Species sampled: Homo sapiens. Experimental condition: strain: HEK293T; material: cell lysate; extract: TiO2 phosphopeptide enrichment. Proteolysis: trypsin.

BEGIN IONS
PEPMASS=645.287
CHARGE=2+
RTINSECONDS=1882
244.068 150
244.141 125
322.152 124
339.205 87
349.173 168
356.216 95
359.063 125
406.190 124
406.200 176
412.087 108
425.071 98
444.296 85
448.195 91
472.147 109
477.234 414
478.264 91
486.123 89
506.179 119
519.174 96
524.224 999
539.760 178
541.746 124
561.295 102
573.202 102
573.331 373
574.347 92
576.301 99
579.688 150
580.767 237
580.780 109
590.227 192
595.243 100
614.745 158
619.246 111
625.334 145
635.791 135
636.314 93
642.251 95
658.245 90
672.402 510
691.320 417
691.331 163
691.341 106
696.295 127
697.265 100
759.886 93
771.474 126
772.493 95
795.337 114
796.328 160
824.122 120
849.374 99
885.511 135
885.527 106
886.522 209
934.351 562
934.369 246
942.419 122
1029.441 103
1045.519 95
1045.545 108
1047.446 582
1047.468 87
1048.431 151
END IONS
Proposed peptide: ELLY[+79.9663]DVAGSDK
Est. probability: 99%
Close rivals: -
Calculated monoisotopic mass: 1288.5588 Da | Share of listed intensity explained: 35% | Bonds covered: 8 of 10 | Protein: Phospholipase A and acyltransferase 3 (PLAAT3, P53816) | Residues: 63-73 | Organism: Homo sapiens | Neutral mass: 1288.559 Da
Ion assignments: 349.173 (y3), 406.190 (y4), 477.234 (y5), 576.301 (y6), 691.331 (y7), 934.351 (y8), 1047.446 (y9), 524.224 (y9^2), 580.767 (y10^2), 356.216 (b3), 1029.441 (y9-H2O), 795.337 (b6-H2O), 472.147 (internal LY[+79.9663]D)
Another precursor seems to contribute: DEC[+57.0215]NVVEVVAR (2+), giving 444.296 (y4), 672.402 (y6), 771.474 (y7), 1045.545 (y9)